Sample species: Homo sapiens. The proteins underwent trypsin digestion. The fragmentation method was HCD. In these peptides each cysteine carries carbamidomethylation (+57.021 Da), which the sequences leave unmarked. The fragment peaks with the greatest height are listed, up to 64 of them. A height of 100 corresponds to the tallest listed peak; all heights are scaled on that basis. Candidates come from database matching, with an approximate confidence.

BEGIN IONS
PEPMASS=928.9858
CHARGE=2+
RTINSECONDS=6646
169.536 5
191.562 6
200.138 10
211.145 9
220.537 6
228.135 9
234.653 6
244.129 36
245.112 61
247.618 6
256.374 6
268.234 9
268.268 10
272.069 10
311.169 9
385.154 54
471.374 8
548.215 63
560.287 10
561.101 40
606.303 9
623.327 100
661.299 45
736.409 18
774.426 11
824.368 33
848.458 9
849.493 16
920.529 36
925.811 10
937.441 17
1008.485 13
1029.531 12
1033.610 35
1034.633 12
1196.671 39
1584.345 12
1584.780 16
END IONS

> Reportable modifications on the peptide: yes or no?
Yes. Modification list: cyclisation to pyroglutamate on the N-terminus.

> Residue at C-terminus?
Lysine, symbol K.

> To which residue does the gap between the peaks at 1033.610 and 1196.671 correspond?
The gap equals 163.061 and corresponds to tyrosine (Y), which has a residue mass of 163.063.

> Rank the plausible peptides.
  [-17.0265]-QCLYLYLALLPQNHK - 99%

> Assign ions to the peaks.
623.327 [y5]; 548.215 [b4]; 385.154 [b3]; 661.299 [b5]; 1196.671 [y10]; 920.529 [y8]; 1033.610 [y9]; 824.368 [b6]; 736.409 [y6]; 937.441 [b7]; 849.493 [y7]; 1008.485 [b8]; 272.069 [b2]; 211.145 [internal LP]; 606.303 [y5-NH3]

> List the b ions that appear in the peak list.
b2, b3, b4, b5, b6, b7 and b8.